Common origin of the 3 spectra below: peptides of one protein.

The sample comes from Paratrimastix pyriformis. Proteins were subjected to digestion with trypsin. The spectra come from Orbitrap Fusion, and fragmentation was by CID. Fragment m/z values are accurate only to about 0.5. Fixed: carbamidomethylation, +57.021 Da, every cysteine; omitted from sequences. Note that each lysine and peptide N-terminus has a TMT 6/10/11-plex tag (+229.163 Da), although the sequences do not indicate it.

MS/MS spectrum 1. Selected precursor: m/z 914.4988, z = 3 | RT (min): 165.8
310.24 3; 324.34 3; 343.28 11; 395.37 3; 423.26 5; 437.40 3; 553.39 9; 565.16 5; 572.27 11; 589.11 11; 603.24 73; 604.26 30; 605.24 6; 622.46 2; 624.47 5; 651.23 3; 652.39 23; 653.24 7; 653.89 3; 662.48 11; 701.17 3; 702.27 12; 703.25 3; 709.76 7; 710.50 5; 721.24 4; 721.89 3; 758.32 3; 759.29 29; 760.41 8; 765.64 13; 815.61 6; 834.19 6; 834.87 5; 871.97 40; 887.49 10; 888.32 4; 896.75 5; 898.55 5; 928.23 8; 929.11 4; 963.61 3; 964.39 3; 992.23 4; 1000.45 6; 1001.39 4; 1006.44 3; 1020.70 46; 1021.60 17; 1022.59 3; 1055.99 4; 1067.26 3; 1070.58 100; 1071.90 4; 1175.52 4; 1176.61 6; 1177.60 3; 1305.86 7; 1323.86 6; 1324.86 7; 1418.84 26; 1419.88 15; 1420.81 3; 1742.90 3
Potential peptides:
- STMTAIENVELPLILQGVPMAER, probability 99%
Ion assignments: 589.11: b9^2; 603.24: y5; 604.26: y5 M+1; 662.48: y12^2; 702.27: y6; 721.24: b5; 758.32: b12^2; 759.29: y7; 760.41: y7 M+1; 871.97: b14^2; 887.49: y8; 888.32: y8 M+1; 928.23: b15^2; 992.23: b16^2; 1000.45: y9; 1001.39: y9 M+1; 1020.70: b17^2; 1070.58: b18^2; 1176.61: b9; 1177.60: b9 M+1; 1418.84: b11 or y13-18

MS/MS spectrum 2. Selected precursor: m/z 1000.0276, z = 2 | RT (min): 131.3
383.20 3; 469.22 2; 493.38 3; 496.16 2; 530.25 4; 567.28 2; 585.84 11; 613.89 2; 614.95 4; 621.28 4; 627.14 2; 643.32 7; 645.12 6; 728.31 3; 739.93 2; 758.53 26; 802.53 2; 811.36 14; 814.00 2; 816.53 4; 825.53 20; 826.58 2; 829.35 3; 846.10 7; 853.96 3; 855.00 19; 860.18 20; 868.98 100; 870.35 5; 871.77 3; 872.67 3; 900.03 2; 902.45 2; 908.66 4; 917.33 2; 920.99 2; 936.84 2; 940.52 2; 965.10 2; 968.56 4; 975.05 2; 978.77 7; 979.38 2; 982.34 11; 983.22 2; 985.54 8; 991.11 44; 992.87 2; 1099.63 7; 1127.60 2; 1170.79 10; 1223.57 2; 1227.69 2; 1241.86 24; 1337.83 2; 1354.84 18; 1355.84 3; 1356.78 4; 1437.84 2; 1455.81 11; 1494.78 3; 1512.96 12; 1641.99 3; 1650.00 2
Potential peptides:
- QTAIDNLNAALTGHSPF, probability 99%
Ion assignments: 469.22: y4-18; 530.25: b3; 643.32: b4; 758.53: b5 or y7; 811.36: y8-18; 825.53: b14^2; 829.35: y8; 860.18: b15-18^2; 868.98: b15^2; 968.56: b7-17; 985.54: b7; 991.11: parent-18^2; 1099.63: b8; 1170.79: b9; 1241.86: y12 or b10; 1337.83: b11-17; 1354.84: b11; 1355.84: b11 M+1; 1356.78: y13; 1437.84: b12-18; 1455.81: b12; 1494.78: b13-18; 1512.96: b13; 1641.99: y16; 1650.00: b14

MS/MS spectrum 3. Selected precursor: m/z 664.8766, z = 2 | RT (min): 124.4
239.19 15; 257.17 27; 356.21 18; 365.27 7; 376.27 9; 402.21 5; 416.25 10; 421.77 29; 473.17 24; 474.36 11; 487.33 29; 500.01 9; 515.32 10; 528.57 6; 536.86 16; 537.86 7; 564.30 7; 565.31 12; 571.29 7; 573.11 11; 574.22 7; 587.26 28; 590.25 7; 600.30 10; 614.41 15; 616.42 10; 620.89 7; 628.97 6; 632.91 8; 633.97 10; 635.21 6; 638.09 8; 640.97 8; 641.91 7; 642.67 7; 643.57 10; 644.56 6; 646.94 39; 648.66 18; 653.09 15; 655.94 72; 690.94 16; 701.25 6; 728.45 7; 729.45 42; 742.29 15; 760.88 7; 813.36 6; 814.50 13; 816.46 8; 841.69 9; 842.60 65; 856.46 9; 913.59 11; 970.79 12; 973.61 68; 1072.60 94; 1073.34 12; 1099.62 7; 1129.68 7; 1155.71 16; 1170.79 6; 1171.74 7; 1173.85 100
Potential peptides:
- DGITLLMVTH, probability 99%
Ion assignments: 239.19: y2-18; 257.17: y2; 356.21: y3; 402.21: b2; 487.33: y4 or a3; 515.32: b3; 600.30: y5; 616.42: b4; 655.94: parent-18^2; 729.45: b5; 814.50: y7; 842.60: b6; 973.61: b7; 1072.60: b8; 1155.71: b9-18; 1173.85: b9

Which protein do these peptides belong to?
ABC transporter H family member 2 (PAPYR_7262, A0ABQ8UHH4).

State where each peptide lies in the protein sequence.
STMTAIENVELPLILQGVPMAER (141-163), DGITLLMVTH (236-245), QTAIDNLNAALTGHSPF (276-292).

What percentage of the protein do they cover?
Covered residues: 50/880 (6%).